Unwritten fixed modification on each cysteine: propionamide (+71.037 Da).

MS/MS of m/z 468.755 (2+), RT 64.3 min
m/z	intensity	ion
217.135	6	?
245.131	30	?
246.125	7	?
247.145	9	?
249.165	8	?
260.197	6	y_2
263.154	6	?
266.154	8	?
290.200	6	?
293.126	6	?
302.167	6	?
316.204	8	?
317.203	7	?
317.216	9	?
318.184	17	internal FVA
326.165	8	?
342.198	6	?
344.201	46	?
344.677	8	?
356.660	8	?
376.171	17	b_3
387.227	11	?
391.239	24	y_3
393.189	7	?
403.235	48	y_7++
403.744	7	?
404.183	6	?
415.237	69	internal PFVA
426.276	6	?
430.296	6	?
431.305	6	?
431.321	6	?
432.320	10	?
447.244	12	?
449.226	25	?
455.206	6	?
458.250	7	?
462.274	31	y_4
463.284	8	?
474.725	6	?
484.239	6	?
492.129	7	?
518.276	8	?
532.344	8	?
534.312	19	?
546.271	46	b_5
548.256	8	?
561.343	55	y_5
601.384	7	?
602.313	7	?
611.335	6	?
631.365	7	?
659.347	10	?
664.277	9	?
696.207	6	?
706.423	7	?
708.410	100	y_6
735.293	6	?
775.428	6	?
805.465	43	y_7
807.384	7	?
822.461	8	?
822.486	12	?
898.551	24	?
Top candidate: MPFVAMIK (secure, 99%)
Molecular formula: C44H73N9O9S2 | Theoretical neutral mass: 935.4973 Da | Backbone bonds with an ion: 6 of 7 | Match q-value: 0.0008 | Protein match: Leucine--tRNA ligase, cytoplasmic (LARS1, Q9P2J5) | Protein's organism: Homo sapiens | Precursor neutral mass: 935.495 Da | Peptide ends: one end was not made by the enzyme | Order taken from the database: I7-K8

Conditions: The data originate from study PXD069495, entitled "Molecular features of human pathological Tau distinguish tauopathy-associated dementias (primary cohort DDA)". The origin of the sample is Homo sapiens. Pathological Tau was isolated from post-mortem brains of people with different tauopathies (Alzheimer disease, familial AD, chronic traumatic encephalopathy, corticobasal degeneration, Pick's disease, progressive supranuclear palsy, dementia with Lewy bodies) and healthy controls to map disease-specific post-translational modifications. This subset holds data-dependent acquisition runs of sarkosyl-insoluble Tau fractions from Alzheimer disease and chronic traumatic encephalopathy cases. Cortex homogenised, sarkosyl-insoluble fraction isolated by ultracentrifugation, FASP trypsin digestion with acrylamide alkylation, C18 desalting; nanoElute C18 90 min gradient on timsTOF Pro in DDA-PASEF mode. Sample details: material: cerebral cortex; clinical group: chronic traumatic encephalopathy; extract: sarkosyl-insoluble fraction. Digestion enzyme: trypsin. Measured on timsTOF Pro.